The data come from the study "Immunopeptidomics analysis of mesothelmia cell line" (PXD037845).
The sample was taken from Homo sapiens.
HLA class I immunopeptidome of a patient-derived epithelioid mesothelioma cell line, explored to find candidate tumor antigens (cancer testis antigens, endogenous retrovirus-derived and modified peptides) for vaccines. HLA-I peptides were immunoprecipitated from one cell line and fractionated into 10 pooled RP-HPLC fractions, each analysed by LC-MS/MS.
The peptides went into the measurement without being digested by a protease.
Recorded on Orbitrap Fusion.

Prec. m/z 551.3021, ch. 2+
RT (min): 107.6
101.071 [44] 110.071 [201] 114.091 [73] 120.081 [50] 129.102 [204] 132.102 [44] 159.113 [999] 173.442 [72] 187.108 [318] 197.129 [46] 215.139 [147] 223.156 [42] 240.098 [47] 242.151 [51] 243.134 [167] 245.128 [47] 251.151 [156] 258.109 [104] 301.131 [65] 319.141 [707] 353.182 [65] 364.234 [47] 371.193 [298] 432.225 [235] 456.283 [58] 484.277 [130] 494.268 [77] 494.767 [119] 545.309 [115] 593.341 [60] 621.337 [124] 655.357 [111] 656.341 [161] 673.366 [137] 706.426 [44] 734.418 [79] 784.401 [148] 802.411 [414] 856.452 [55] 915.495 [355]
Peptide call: SVIEQILHY, very strong, 99%
Modified residues: none
Chemical formula: C51H80N12O15
Calculated mass: 1100.5866 Da
Error: +2.8 ppm
Explained intensity: 80%
Source protein: Ubiquitin-protein ligase E3C (UBE3C, Q15386)
Taxon: Homo sapiens
Precursor neutral mass: 1100.590 Da
Fragment ions:
101.071,imm(Q)
110.071,imm(H)
159.113,a2
187.108,b2
215.139,internal-IE-CO
223.156,internal-LH-CO
240.098,internal-EQ-H2O
242.151,internal-QI
243.134,internal-IE
251.151,internal-LH
258.109,internal-EQ
301.131,y2-H2O
319.141,y2
353.182,internal-IEQ-H2O
364.234,internal-ILH
371.193,internal-IEQ
432.225,y3
484.277,internal-IEQI
545.309,y4
656.341,y5-NH3
673.366,y5
784.401,y6-H2O
802.411,y6
915.495,y7